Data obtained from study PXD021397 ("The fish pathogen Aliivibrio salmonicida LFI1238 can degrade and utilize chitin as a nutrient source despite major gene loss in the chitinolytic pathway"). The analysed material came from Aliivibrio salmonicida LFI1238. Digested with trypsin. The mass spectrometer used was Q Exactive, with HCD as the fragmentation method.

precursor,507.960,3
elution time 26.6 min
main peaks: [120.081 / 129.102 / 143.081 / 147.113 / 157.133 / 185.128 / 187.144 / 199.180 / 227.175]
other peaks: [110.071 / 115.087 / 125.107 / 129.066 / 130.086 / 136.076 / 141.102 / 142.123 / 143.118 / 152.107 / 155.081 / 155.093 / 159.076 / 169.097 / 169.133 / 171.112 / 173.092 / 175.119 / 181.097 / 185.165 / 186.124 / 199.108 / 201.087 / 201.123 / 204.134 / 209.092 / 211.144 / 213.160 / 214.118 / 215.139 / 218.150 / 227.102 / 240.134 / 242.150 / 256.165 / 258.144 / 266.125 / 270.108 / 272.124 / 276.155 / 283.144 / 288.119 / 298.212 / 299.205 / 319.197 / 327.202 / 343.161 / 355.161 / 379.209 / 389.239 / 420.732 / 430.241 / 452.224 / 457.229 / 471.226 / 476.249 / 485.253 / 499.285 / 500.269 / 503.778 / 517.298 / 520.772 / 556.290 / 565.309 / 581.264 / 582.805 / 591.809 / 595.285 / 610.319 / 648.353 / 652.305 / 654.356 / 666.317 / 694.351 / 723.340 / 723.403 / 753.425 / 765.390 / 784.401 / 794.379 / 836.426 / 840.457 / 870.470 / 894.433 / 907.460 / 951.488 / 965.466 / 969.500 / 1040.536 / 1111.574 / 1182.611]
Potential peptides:
#1 LLIAAAESVHQIEK (very strong, 99%)
Mods: none
Cleavages seen: 12 of 13
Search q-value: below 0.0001
Precursor neutral mass: 1520.858 Da
Order not shown by the fragments: none
Interpreted peaks: imm. H = 110.071 | int AA-CO = 115.087 | y1-H2O = 129.102 | y1-NH3 = 130.086 | int AA = 143.081 | y1 = 147.113 | int IA-CO = 157.133 | int AE-CO = 173.092 | int IA = 185.128 | a2 = 199.180 | int AE = 201.087 | int AAA = 214.118 | b2 = 227.175 | int QI = 242.150 | int IAA = 256.165 | y2-H2O = 258.144 | int HQ = 266.125 | int AES-H2O = 270.108 | int AAE = 272.124 | y2 = 276.155 | int AES = 288.119 | int LIA = 298.212 | int IAAA = 327.202 | int AAAE = 343.161 | int HQI = 379.209 | y3 = 389.239 | y7++ = 420.732 | int SVHQ = 452.224 | y8-H2O++ = 476.249 | y8++ = 485.253 | y4-H2O = 499.285 | y4-NH3 = 500.269 | y4 = 517.298 | y9++ = 520.772 | y10++ = 556.290 | y11-H2O++ = 582.805 | y11++ = 591.809 | y12++ = 648.353 | y5 = 654.356 | y6 = 753.425 | y7 = 840.457 | y8-H2O = 951.488 | y8 = 969.500 | y9 = 1040.536 | y10 = 1111.574 | y11 = 1182.611